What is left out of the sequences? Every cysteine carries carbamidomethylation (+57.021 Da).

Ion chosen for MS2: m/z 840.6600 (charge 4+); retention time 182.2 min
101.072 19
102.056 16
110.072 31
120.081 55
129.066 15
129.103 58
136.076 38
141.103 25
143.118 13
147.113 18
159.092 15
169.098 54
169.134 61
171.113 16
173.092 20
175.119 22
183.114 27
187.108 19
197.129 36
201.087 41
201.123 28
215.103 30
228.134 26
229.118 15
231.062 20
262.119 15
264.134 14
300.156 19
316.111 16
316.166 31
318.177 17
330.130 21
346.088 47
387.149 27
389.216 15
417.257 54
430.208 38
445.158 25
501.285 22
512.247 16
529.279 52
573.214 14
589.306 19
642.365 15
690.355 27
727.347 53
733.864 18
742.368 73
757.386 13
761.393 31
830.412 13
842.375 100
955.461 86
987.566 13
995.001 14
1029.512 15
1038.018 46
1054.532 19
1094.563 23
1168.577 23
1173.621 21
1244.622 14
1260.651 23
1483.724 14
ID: GAVDDDVAEADIISTVEFNHSGELLATGDKGGR via the M+1 peak (prob. 0.90)
Mods: none
Intensity explained: 33%
Source protein: Serine/threonine-protein phosphatase 2A 55 kDa regulatory subunit B alpha isoform (PPP2R2A, P63151)
Residues: 19-51
Protein's organism: Homo sapiens
Observed mass: 3358.611 Da (M+1 peak)
Residues the ladder does not order: G1-A2, V7-I12, S14-H20, G22-E23, G28-D29, K30-G32
Annotated peaks: a2 = 101.072, imm. E = 102.056, imm. H = 110.072, imm. F = 120.081, b2 = 129.066, y1 = 175.119, b3 = 228.134, internal-VAE = 300.156, internal-VDD = 330.130, internal-DDD = 346.088, internal-AEAD = 387.149, y4 = 417.257, internal-VDDD = 445.158, b6 = 573.214, y6 = 589.306, y7 = 690.355, y8 = 761.393, y10 = 987.566, y20-NH3(2+) = 1029.512, y20(2+) = 1038.018, y21(2+) = 1094.563, y12 = 1173.621, y13 = 1260.651

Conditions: Biological source: Homo sapiens. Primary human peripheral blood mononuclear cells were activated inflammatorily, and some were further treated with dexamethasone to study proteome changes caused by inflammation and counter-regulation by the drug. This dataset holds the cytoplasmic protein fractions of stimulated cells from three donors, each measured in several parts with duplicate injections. Conditions of this sample: material: peripheral blood mononuclear cells; treatment: inflammatory stimulation; extract: cytoplasmic protein fraction; method: Q Exactive, shotgun LC-MS/MS. The protease here was trypsin. Fragmentation was done with HCD.